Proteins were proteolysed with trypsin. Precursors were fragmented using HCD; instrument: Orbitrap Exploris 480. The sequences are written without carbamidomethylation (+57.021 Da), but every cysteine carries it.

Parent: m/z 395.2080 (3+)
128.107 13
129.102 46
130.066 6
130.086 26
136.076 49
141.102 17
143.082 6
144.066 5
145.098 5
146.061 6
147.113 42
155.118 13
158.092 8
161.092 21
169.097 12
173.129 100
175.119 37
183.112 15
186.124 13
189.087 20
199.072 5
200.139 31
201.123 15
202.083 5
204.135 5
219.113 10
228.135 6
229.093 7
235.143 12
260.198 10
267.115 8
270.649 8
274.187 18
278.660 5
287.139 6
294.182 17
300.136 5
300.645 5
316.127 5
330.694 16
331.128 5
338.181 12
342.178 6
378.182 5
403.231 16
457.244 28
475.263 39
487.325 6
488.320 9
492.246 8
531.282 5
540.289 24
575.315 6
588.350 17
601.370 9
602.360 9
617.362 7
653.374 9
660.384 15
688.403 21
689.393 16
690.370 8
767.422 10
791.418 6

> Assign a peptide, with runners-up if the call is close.
TVDTNLHEVR
Match probability: 99%
Close rivals: none

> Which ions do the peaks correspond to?
a2+ at 173.129, y1+ at 175.119, y4+ at 540.289, y2+ at 274.187, y3+ at 403.231, b2+ at 201.123, b2-H2O+ at 183.112, y6+ at 767.422, y5+ at 653.374, y4++ at 270.649, y1-NH3+ at 158.092, y8++ at 492.246, internal DTN at 331.128